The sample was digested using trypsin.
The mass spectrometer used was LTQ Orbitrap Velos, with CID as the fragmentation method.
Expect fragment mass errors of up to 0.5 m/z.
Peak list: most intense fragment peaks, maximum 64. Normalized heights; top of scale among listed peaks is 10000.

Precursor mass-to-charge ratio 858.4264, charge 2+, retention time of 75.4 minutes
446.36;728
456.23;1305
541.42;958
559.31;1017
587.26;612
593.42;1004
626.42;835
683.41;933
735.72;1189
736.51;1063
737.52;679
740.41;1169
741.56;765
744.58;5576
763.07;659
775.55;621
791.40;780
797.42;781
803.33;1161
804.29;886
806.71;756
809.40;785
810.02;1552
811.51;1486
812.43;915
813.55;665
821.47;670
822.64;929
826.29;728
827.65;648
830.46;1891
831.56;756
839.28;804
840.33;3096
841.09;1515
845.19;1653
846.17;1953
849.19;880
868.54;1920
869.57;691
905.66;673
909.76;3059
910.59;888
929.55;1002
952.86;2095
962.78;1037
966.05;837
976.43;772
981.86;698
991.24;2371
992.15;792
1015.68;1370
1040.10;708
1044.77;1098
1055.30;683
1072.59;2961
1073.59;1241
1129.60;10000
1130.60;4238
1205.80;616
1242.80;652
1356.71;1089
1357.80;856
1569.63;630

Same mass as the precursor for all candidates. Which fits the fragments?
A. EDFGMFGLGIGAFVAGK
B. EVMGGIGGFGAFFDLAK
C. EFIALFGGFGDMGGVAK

Option: B; peptide: EVMGGIGGFGAFFDLAK. Per candidate, the matched b and y ions number 2 for A, 15 for B and 1 for C.

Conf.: 0.99
Ion assignments: {"y4": 446.36, "y5 +F": 593.42, "y6 +F": 740.41, "y7 +A": 811.51, "y8 +G": 868.54, "y9 +F": 1015.68, "y10 +G": 1072.59, "y11 +G": 1129.60, "y12 +I": 1242.80, "y14 +GG": 1356.71, "y15^2 +M": 744.58, "b6": 587.26, "b11": 976.43, "b16": 1569.63, "b5-H2O": 456.23, "b7-H2O": 626.42, "b8-H2O": 683.41, "b9-H2O": 830.46, "a6": 559.31, "y7 M+1": 812.43, "b9-H2O M+1": 831.56, "y8 M+1": 869.57, "y10 M+1": 1073.59, "y11 M+1": 1130.60, "y14 M+1": 1357.80}